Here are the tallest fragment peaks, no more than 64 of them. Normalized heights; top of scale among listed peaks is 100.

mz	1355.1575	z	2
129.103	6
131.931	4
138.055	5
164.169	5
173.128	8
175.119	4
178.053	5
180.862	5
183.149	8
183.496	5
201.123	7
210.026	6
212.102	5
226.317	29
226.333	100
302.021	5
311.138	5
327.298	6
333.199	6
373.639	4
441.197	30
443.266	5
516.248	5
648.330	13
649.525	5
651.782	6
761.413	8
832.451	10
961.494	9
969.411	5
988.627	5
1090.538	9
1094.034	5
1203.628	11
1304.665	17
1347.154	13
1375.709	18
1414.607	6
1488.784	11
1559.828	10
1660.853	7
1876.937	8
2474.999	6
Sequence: SLQTDSSNTDTALATLEEALSEKER
How sure: very strong, 99%
Close rivals: n/a
Modifications: none
Chemical formula: C110H185N31O48
Precursor mass error: +0.6 ppm
Bond coverage: 13 of 24
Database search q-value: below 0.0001
Measured neutral mass: 2708.300 Da
Order taken from the database: S1-L2, Q3-N8, T9-T11, S21-E24
Assignments:
129.103	6 = ?
131.931	4 = ?
138.055	5 = ?
164.169	5 = ?
173.128	8 = a2
175.119	4 = y1
178.053	5 = ?
180.862	5 = ?
183.149	8 = ?
183.496	5 = ?
201.123	7 = b2
210.026	6 = ?
212.102	5 = ?
226.317	29 = ?
226.333	100 = ?
302.021	5 = ?
311.138	5 = ?
327.298	6 = ?
333.199	6 = ?
373.639	4 = ?
441.197	30 = ?
443.266	5 = ?
516.248	5 = ?
648.330	13 = y5
649.525	5 = ?
651.782	6 = ?
761.413	8 = y6
832.451	10 = y7
961.494	9 = y8
969.411	5 = ?
988.627	5 = ?
1090.538	9 = y9
1094.034	5 = ?
1203.628	11 = y10
1304.665	17 = y11
1347.154	13 = ?
1375.709	18 = y12
1414.607	6 = ?
1488.784	11 = y13
1559.828	10 = y14
1660.853	7 = ?
1876.937	8 = y17
2474.999	6 = ?

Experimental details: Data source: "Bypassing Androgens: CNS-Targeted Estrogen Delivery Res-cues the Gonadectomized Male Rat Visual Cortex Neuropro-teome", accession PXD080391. Organism of origin: Rattus norvegicus. The sample: strain: Brown Norway; material: visual cortex. Proteolysis: trypsin. The data come from Orbitrap Exploris 480.